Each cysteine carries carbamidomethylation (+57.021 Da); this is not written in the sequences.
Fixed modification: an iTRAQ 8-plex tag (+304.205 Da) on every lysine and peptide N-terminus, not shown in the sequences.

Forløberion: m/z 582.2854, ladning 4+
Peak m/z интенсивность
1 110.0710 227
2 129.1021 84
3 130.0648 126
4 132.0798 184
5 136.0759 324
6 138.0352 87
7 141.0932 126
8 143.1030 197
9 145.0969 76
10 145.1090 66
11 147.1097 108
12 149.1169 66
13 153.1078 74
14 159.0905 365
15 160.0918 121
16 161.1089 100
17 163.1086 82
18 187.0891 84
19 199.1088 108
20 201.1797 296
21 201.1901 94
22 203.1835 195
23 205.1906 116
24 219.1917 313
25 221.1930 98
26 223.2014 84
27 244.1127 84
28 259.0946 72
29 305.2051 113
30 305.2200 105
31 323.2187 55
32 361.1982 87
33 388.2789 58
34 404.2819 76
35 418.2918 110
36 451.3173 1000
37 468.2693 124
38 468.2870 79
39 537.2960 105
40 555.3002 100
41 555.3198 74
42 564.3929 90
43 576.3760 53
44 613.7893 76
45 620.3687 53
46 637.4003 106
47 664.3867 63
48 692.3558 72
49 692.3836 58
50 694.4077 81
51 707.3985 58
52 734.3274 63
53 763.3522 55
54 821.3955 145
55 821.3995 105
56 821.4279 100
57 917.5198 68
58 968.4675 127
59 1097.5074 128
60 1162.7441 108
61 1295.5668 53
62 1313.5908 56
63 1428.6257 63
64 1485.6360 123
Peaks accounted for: 110.0710 is Imm-H, 136.0759 is Imm-Y, 159.0905 is Imm-W, 451.3173 is y1, 468.2693 is b1, 537.2960 is b2-H2O, 555.3002 is b2, 613.7893 is b7 2+, 620.3687 is y2-NH3, 637.4003 is y2, 692.3558 is b3, 694.4077 is y3, 734.3274 is b10-H2O 2+, 821.3995 is b4, 968.4675 is b5, 1097.5074 is b6, 1295.5668 is b8-H2O, 1313.5908 is b8, 1428.6257 is b9, 1485.6360 is b10
Top hit: YSHEFEESN[+0.9840]GFGWK
Estimated confidence: probable, 90%
Monoisotopic mass: 2325.1163 Da | Mass error: -1.6 ppm | Explained intensity: 42% | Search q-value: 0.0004 | Neutral mass: 2325.112 Da | Residues whose order the peaks leave open: none

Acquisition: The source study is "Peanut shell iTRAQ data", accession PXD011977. Origin (species): Arachis hypogaea. Sample conditions: run type: fraction series; material: shell; extract: high-pH reversed-phase peptide fraction; itraq channels: mixed treatment conditions. The digesting enzyme was trypsin. Tandem mass spectra were obtained on TripleTOF 5600.